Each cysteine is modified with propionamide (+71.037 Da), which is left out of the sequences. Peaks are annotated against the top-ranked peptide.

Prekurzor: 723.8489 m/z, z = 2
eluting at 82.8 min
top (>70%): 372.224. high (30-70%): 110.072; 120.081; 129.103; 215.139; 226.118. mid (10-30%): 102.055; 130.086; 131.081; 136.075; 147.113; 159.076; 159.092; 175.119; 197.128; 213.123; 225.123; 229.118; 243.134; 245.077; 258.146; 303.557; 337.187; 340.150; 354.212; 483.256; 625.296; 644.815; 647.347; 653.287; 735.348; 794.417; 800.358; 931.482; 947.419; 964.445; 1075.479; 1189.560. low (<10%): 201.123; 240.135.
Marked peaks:
mz,ion
102.055,immonium E
110.072,immonium H
120.081,immonium F
129.103,y1-H2O
130.086,y1-NH3
131.081,a2
147.113,y1
159.076,b2
201.123,int. VE-CO
226.118,int. QP
229.118,int. VE
240.135,b3-H2O
258.146,b3
354.212,y3-H2O
372.224,y3
483.256,y4-NH3
625.296,a6
644.815,y10^2+
647.347,y5
653.287,b6
794.417,y6
800.358,b7
931.482,y7
947.419,b8
1075.479,b9
1189.560,y9
Best match: SAVEEHFFQPQK, fairly confident, 90%
Modifications: none | Theoretical neutral mass: 1445.6939 Da | Precursor mass error: -7.4 ppm | Order not fixed by the main ion series: S1-A2, P10-Q11

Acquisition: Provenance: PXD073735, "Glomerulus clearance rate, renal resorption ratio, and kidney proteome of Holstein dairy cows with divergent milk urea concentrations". The sample was prepared from Bos taurus. Digestion was done with trypsin. Measured on Q Exactive HF.